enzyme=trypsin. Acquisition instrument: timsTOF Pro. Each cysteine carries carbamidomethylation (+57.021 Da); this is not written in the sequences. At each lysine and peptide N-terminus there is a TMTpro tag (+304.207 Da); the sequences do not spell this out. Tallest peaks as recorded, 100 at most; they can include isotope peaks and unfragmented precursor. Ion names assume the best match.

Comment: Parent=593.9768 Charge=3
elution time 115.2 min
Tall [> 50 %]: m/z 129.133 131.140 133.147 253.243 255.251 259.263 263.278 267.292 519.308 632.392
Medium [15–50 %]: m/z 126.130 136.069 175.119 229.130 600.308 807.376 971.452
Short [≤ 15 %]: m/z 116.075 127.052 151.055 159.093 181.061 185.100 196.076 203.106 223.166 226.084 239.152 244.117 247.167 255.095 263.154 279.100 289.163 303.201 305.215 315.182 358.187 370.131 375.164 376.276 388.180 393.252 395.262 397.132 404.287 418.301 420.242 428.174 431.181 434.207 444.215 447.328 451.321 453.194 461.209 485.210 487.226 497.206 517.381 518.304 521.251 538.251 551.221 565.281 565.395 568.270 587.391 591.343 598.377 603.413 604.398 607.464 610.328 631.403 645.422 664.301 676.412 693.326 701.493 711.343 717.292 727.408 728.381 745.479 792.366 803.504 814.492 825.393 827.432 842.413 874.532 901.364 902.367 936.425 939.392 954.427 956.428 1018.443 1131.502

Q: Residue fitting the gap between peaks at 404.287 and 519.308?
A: gap=115.021; residue=aspartate (D); residue mass=115.027

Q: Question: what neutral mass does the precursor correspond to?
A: The value is 1778.909 Da, the product of (m/z − 1.00728) and 3.

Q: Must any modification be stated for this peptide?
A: Yes, the peptide carries oxidation on M9.

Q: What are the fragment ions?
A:
mz,ion
175.119,y1
289.163,y2
551.221,y4
664.301,y5
792.366,y6
404.287,b1
519.308,b2
632.392,b3
745.479,b4
874.532,b5
487.226,y4-64
600.308,y5-64
388.180,y6-17^2
842.413,y7-64
971.452,y8-64
1018.443,y8-17
1131.502,y9-17
604.398,a3
305.215,cleaved tag
126.130,reporter ion
129.133,reporter ion
131.140,reporter ion
133.147,reporter ion

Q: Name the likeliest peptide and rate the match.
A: VDILENQLM(ox)DNR - confident, 99%

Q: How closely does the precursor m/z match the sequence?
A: The calculated value is m/z 593.9792, and the resulting error is -4.0 ppm.

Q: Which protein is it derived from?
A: glutathione transferase (H671_1g2858, A0A061IPJ5), residues 356 to 367; it is shared, with other genes numbering 1.